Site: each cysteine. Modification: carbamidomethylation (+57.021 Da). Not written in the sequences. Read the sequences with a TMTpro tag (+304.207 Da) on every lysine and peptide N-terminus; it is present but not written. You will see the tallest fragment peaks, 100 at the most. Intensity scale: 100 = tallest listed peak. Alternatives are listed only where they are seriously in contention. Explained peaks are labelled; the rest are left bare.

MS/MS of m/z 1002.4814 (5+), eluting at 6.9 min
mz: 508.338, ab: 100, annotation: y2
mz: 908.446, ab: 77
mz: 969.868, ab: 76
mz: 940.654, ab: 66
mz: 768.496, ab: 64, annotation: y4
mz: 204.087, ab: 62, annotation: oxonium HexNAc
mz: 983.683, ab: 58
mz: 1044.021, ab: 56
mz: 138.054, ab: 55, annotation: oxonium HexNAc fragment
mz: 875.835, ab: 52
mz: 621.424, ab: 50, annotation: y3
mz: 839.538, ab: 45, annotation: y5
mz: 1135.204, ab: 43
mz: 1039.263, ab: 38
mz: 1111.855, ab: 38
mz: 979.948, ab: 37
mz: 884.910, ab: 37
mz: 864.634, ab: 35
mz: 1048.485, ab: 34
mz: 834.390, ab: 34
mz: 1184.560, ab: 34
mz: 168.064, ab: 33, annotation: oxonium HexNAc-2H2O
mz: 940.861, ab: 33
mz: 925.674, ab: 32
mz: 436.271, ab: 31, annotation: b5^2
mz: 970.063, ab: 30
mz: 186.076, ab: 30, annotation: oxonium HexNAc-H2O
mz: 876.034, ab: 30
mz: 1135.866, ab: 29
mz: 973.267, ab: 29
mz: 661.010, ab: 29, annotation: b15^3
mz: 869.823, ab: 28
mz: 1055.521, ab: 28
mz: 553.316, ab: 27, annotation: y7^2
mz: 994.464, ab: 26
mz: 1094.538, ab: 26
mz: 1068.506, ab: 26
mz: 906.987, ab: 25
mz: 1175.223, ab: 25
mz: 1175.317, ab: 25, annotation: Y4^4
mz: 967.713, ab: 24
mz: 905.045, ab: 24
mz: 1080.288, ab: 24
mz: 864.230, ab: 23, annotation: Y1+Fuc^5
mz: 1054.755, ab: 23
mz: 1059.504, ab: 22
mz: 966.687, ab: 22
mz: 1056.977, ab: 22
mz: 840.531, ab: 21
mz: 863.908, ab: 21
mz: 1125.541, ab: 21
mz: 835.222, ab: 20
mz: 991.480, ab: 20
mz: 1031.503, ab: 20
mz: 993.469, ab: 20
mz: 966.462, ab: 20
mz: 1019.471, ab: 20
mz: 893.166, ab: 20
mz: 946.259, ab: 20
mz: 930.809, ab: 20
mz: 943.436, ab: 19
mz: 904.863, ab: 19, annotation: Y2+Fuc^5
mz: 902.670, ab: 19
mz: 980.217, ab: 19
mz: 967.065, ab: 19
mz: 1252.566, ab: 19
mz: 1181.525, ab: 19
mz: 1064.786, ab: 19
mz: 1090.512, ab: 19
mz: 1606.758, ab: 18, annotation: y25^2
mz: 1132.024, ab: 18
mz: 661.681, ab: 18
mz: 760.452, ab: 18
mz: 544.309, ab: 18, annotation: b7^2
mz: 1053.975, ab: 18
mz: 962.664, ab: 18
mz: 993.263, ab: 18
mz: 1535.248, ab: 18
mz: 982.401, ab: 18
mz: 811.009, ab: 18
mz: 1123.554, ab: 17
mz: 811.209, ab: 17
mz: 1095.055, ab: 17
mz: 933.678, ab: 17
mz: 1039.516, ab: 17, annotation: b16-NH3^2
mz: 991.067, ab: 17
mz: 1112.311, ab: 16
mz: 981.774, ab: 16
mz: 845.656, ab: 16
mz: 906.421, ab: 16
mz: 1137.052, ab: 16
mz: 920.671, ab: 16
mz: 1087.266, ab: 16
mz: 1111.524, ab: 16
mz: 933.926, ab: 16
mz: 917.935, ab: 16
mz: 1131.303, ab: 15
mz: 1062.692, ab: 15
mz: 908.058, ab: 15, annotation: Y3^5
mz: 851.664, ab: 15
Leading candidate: VVRPDSELGERPPEDN(+1038.38)QSFQYDHEAFLGK via the M+2 peak
Posterior probability: 0.90
Alternative assignments: none
Mods: an N-glycan of composition HexNAc2Hex3Fuc1 on N16
Elemental formula: C203[13C]14H335N45[15N]4O85
Calculated monoisotopic mass: 5005.3749 Da
Matched intensity: 24%
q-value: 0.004
Protein match: Reticulocalbin-1 (RCN1, Q15293)
Observed mass: 5007.371 Da (M+2 peak)
Order not fixed by the main ion series: V1-P4, S6-E7, L8-D15, N16-D22, H23-E24, G28-K29

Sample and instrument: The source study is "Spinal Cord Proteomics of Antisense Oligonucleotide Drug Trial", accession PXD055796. The sample was prepared from Homo sapiens. Sample details: run type: fraction series; material: spinal cord tissue; extract: high-pH reversed-phase peptide fraction; fraction: 62. The protease here was trypsin. Instrument and fragmentation method: Orbitrap Astral, HCD.